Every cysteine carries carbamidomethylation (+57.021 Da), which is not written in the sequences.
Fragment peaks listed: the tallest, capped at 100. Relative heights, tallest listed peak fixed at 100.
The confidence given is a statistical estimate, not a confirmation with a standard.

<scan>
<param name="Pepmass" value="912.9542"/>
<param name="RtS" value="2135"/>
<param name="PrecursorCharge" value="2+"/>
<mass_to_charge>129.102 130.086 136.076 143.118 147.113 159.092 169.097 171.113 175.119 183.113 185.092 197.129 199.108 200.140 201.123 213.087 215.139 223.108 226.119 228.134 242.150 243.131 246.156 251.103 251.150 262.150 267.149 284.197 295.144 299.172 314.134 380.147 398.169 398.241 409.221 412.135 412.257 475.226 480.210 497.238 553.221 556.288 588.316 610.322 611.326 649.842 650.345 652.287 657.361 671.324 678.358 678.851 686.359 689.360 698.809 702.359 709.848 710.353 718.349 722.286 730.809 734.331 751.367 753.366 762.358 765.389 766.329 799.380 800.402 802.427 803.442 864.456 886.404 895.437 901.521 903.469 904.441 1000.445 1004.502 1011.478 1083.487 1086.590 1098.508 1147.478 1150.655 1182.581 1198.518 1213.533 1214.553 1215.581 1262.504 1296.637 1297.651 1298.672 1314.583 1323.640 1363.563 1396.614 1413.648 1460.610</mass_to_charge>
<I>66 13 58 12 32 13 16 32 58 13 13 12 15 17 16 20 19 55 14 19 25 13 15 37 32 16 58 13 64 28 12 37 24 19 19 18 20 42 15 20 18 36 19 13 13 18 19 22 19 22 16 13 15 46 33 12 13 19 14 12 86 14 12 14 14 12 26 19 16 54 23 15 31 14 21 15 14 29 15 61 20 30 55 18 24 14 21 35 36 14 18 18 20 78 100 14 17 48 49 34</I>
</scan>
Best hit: IGIQVTDSPYVVCSMR, confident
PTMs: only the fixed ones | Formula: C78H129N21O25S2 | Calculated monoisotopic mass: 1823.8910 Da | Share of listed intensity explained: 28% | Backbone bonds with an ion: 11 of 15 | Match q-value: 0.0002 | Residues whose order the peaks leave open: I1-G2, P9-Y10, C13-M15
Labelled peaks: y11 (1314.58) | y8 (1011.48) | imm Y (136.08) | y1 (175.12) | y9 (1098.51) | y12 (1413.65) | y12-17 (1396.61) | y10 (1213.53) | y12-17^2+ (698.81) | b2 (171.11) | GIQ internal (299.17) | y5 (652.29) | b4 (412.26) | y8-18^2+ (497.24) | GIQV internal (398.24) | y4 (553.22) | y13-18^2+ (762.36) | parent-17^2+ (904.44) | y6-17 (734.33) | b3 (284.20) | a2 (143.12) | y6 (751.37)

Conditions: Species: Pocillopora acuta. Cleavage enzyme: trypsin. Precursors were fragmented using HCD; instrument: Q Exactive HF.